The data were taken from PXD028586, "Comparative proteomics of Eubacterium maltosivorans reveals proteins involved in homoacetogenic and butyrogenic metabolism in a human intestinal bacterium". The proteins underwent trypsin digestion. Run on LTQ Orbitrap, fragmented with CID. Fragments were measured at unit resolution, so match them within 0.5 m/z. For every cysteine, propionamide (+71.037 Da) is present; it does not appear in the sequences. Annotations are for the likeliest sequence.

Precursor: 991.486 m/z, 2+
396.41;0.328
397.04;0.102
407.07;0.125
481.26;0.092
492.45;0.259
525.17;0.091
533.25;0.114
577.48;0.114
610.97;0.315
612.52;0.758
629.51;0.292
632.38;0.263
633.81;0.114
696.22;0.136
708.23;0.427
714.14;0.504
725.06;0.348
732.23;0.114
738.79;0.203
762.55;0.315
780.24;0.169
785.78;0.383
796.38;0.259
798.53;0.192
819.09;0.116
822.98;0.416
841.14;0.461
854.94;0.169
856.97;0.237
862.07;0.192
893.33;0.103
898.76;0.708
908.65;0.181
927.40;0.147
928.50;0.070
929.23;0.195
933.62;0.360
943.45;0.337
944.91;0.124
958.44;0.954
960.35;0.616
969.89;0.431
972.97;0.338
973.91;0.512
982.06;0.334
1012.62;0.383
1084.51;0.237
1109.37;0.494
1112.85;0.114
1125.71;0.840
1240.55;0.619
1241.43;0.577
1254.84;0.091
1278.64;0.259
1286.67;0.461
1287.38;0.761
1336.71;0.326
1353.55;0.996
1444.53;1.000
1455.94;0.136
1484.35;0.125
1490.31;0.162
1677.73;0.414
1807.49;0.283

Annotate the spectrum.
492.45,y_4
696.22,y_6 +GF
898.76,y_8 +SD
1012.62,y_9 +N
1125.71,y_10 +L
1240.55,y_11 +D
1353.55,y_12 +L
762.55,y_14^2 +GI
629.51,b_6
1084.51,b_10
1286.67,b_12 +SD
1241.43,y_11+i

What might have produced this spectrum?
NSQEGILDLNSDGFGFLR
P(correct): 99%

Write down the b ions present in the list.
b6, b10 and b12.

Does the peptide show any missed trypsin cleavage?
None were missed.

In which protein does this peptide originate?
Transcription termination factor Rho (rho, A0A4P9CEK1), residues 249 to 266.